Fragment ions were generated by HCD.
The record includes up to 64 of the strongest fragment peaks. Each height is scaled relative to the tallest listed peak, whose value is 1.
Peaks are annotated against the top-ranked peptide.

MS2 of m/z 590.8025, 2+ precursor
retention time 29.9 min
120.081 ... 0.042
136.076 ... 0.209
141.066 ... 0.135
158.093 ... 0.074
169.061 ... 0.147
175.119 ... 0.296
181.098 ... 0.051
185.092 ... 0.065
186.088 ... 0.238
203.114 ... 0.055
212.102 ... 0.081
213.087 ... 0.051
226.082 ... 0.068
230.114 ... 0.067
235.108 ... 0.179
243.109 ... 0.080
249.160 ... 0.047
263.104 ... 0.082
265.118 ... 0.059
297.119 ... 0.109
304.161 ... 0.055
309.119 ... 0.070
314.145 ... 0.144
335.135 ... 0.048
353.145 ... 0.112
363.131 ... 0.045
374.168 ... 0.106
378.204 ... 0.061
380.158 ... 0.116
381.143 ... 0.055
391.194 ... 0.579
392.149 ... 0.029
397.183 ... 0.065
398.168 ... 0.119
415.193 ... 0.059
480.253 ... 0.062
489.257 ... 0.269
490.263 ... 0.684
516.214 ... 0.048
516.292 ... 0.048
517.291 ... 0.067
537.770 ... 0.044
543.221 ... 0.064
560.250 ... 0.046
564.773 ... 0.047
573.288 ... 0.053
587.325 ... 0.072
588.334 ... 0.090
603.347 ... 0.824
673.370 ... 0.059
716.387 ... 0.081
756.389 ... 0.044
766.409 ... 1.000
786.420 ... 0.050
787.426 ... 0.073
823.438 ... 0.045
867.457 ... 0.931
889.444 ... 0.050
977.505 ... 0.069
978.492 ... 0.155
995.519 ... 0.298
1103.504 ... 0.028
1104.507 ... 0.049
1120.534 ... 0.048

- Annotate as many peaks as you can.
  y1 +R 175.119 | y2 +E 304.161 | y3 +S 391.194 | y4 +V 490.263 | y5 +L 603.347 | y6 +Y 766.409 | y7 +T 867.457 | y8 +Q 995.519 | b2 +AN 186.088 | b3 +Q 314.145 | b4 +T 415.193 | y3-NH3 374.168 | y8-H2O 977.505 | y8-NH3 978.492 | y8-H2O^2 489.257 | b2-NH3 169.061 | b3-NH3 297.119 | b4-H2O 397.183 | b4-NH3 398.168 | b5-H2O 560.250 | a2 158.093 | internal-QT-H2O 212.102 | internal-QT 230.114 | internal-NQ 243.109 | internal-TY 265.118 | internal-TYL 378.204 | immonium Y 136.076

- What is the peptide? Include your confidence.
  1) ANQTYLVSER 0.99